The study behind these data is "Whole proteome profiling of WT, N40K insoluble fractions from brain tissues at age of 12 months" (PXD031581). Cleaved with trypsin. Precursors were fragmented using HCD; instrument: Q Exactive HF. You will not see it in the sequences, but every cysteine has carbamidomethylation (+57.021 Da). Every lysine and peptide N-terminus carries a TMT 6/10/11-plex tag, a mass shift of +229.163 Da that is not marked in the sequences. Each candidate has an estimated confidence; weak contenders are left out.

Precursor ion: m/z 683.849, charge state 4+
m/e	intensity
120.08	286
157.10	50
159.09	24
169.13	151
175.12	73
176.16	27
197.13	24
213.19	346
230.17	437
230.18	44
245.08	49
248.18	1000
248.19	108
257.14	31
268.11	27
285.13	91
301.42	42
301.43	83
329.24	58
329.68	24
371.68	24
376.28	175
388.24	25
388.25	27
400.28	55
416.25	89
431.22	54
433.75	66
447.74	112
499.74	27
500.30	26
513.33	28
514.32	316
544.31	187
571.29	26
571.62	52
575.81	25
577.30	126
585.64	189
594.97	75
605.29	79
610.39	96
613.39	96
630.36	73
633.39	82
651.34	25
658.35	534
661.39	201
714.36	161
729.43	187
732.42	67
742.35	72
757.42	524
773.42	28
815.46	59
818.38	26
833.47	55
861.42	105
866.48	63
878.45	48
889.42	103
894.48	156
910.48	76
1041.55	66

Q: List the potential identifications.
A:
1) VANFATMEDEEELEERPHK (secure)

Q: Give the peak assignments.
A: 120.08 immonium F; 230.17 cleaved tag; 329.24 b1; 376.28 y1; 400.28 b2; 513.33 y2; 514.32 b3; 610.39 y3; 633.39 a4; 661.39 b4; 732.42 b5; 815.46 b6-H2O; 833.47 b6

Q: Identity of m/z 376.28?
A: The ion y1 gives the peak at m/z 376.28; it corresponds to the last residue (K), charge 1+.